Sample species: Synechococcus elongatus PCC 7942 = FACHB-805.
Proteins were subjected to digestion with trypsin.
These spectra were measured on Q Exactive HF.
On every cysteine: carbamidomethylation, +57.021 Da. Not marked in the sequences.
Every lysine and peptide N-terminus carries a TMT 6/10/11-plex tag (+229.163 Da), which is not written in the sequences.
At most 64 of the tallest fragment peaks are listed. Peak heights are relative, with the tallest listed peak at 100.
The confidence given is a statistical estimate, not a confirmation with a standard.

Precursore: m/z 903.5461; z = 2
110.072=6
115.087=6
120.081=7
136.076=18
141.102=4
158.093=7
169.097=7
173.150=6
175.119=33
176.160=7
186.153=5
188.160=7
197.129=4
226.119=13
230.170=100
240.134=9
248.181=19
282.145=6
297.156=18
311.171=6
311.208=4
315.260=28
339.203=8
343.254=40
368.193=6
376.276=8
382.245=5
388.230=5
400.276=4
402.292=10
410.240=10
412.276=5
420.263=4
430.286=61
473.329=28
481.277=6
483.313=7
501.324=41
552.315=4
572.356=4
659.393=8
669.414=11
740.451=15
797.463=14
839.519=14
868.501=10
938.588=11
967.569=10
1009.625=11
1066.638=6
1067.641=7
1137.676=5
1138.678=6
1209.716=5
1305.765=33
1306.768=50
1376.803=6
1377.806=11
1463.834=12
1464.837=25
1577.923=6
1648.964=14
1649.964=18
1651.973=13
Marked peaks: 175.12 y1, 388.23 y4, 572.36 y6, 797.46 y8, 868.50 y9, 967.57 y10, 1066.64 y11, 1137.68 y12, 1376.80 y15, 1463.83 y16, 343.25 b1, 430.29 b2, 501.32 b3, 669.41 b5, 740.45 b6, 839.52 b7, 938.59 b8, 1009.63 b9, 1305.77 b12, 158.09 y1-NH3, 412.28 b2-H2O, 483.31 b3-H2O, 315.26 a1, 402.29 a2, 473.33 a3, 141.10 internal-AP-CO, 169.10 internal-AP, 226.12 internal-PQ, 240.13 internal-APA, 297.16 internal-APQ, 311.17 internal-APAA, 339.20 internal-PAAV, 368.19 internal-APQA, 410.24 internal-PQAI, 481.28 internal-PQAIA, 552.32 internal-PQAIAA, 230.17 intact tag, 1067.64 y11 isotope, 1138.68 y12 isotope, 1306.77 b12 isotope, 1377.81 y15 isotope
Putative IDs:
- LSAPAAVVAPQAIAAAR (very strong, 99%)
Modifications: only the fixed ones | Chemical formula: C78[13C]4H141N22[15N]O22 | Calculated monoisotopic mass: 1805.0726 Da | Precursor mass error: +2.8 ppm | Share of listed intensity explained: 77% | Source protein: Branched-chain amino-acid ABC transport system periplasmic binding protein (SEA0029, Q935X0) | Measured neutral mass: 1805.078 Da | Order not shown by the fragments: P4-A5, P10-Q11